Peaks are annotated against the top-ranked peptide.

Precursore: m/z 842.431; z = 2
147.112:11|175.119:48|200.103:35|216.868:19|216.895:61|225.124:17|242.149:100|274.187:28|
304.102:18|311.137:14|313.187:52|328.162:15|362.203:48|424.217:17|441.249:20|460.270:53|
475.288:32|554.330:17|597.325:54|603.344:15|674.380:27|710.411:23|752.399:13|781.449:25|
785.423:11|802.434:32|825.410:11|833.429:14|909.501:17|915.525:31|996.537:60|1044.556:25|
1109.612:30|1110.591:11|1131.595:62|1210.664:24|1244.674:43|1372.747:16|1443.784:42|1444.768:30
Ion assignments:
  175.119 y1 +R
  274.187 y2 +V
  460.270 y3 +W
  597.325 y4 +H
  710.411 y5 +L
  781.449 y6 +A
  909.501 y7 +Q
  996.537 y8 +S
  1109.612 y9 +L
  1210.664 y10 +T
  833.429 p-H2O++
Leading candidate: AGGSSNTLSQALHWVR (confidence 99%)
Mods: none | Theoretical neutral mass: 1682.8489 Da | Bonds covered: 10 of 15 | Taxon: Bos taurus | Precursor neutral mass: 1682.847 Da | Order not fixed by the main ion series: A1-N6
Probably co-isolated: LQAQLSELQAQLSQK/2 at m/z 842.97, with y1 147.112, b2 242.149, b3 313.187, y3 362.203, b4 441.249, y4 475.288, b5 554.330, y5 603.344, y6 674.380, y8 915.525, y10 1131.595, y12 1372.747, y13 1443.784

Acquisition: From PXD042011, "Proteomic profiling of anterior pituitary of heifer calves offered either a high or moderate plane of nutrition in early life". Sample from Bos taurus. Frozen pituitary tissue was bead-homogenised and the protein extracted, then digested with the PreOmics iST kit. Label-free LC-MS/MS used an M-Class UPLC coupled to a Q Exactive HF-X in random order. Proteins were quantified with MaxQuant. The sample: material: anterior pituitary; treatment: high plane of nutrition; time: 21 weeks of age. Proteins were digested with trypsin. Peptide fragmentation: HCD.